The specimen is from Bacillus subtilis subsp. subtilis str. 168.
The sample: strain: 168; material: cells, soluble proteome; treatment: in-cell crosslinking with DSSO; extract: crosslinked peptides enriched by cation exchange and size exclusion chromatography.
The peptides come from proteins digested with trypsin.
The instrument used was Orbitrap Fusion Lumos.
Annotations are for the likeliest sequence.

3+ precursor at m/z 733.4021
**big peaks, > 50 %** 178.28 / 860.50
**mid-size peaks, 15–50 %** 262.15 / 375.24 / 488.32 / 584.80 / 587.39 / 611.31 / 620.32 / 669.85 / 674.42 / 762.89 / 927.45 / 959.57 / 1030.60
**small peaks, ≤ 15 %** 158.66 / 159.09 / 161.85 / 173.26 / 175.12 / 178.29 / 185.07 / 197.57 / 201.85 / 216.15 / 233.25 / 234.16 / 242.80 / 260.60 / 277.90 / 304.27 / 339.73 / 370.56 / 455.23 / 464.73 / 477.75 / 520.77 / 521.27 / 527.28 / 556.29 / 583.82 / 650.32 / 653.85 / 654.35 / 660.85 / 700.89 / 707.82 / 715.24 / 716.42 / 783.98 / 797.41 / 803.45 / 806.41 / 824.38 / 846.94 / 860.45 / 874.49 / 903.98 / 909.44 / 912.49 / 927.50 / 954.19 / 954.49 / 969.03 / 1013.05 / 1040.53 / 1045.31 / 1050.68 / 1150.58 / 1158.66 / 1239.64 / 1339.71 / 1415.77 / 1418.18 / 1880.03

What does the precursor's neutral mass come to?
Applying (m/z − 1.00728) × 3 yields 2197.184 Da.

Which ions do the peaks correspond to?
| m/z | ion |
|---|---|
| 175.12 | y(1)+ +R |
| 262.15 | y(2)+ +S |
| 375.24 | y(3)+ +I |
| 488.32 | y(4)+ +L |
| 587.39 | y(5)+ +V |
| 674.42 | y(6)+ +S |
| 860.50 | y(7)+ +W |
| 959.57 | y(8)+ +V |
| 1030.60 | y(9)+ +A |
| 1158.66 | y(10)+ +Q |
| 927.45 | b(9)+ |
| 1040.53 | b(10)+ +L |
| 520.77 | b(10)++ |
| 584.80 | b(11)++ +Q |
| 1239.64 | b(12)+ +A |
| 620.32 | b(12)++ |
| 669.85 | b(13)++ +V |
| 762.89 | b(14)++ +W |
| 806.41 | b(15)++ +S |
| 912.49 | b(17)++ +VL |
| 969.03 | b(18)++ +I |
| 650.32 | b(6)-H2O+ |
| 909.44 | b(9)-H2O+ |
| 455.23 | b(9)-H2O++ |
| 1150.58 | b(11)-H2O+ |
| 611.31 | b(12)-H2O++ |
| 660.85 | b(13)-H2O++ |
| 797.41 | b(15)-H2O++ |
| 846.94 | b(16)-H2O++ |
| 159.09 | imm. W |
| 521.27 | b(10)++ isotope |

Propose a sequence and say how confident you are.
SQHTTLSTALQAVWSVLISR
How sure: very strong

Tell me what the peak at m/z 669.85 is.
The signal at m/z 669.85 corresponds to b(13)++, namely the first 13 residues (SQHTTLSTALQAV), charge 2+.

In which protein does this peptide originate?
Surfactin synthase subunit 3 (srfAC, Q08787), residues 249 to 268.